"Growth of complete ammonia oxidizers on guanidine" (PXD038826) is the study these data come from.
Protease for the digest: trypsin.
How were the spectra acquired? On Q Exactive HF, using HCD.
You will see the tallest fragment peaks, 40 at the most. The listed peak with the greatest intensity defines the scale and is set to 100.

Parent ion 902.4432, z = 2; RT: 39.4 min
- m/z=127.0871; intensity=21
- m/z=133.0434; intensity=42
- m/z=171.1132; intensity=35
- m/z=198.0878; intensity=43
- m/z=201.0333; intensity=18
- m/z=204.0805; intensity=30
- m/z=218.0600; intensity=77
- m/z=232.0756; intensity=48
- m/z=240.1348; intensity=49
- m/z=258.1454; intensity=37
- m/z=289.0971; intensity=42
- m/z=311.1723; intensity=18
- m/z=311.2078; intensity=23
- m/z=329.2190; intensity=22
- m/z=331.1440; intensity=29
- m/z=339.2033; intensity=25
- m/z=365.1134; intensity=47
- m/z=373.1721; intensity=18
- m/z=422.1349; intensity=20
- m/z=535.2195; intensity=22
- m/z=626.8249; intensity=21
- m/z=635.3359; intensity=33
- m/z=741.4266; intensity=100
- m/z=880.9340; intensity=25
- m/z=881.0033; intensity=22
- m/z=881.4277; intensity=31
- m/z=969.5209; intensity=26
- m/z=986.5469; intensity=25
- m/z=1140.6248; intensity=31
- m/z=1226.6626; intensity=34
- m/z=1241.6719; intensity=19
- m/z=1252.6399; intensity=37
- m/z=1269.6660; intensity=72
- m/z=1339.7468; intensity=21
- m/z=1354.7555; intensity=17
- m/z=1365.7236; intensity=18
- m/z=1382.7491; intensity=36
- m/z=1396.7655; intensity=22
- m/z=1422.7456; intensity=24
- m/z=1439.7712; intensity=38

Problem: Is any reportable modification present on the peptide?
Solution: Yes, modified as follows: carbamylation on K10 and carbamidomethylation on C14.

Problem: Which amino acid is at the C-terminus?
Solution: Residue: aspartate (D).

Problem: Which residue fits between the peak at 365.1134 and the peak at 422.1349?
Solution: Gap 57.0215: glycine (G), residue mass 57.0215.

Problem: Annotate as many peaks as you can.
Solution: y3 +C(cam)AD at 365.1134, y4 +G at 422.1349, y5 +L at 535.2195, b2 +IG at 171.1132, b3 +S at 258.1454, b7 at 741.4266, b9 +PM at 969.5209, b10 +K(carb) at 1140.6248, b11 +E at 1269.6660, b11++ at 635.3359, b12 +L at 1382.7491, b13 +G at 1439.7712, b3-H2O at 240.1348, b4-H2O at 339.2033, b11-NH3 at 1252.6399, b11-NH3++ at 626.8249, b12-NH3 at 1365.7236, b13-NH3 at 1422.7456, a11 at 1241.6719, a12 at 1354.7555, int. C(cam)A-CO at 204.0805, int. GC(cam) at 218.0600, int. C(cam)A at 232.0756, int. GC(cam)A at 289.0971, int. LGC(cam) at 331.1440, int. GSVE at 373.1721, imm C(cam) at 133.0434

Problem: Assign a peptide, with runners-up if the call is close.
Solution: IGSVEVRPMK(carb)ELGC(cam)AD
Assignment confidence: 90%

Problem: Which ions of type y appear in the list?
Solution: y3, y4 and y5.

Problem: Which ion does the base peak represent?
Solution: For m/z 741.4266, the assignment is b7: the first 7 residues (IGSVEVR), charge 1+.

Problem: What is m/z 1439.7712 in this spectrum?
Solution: The peak at m/z 1439.7712 is the ion b13, which here means the first 13 residues (IGSVEVRPMKELG), charge 1+.

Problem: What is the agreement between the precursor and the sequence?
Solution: With a calculated m/z of 902.4400, the error comes to +3.5 ppm.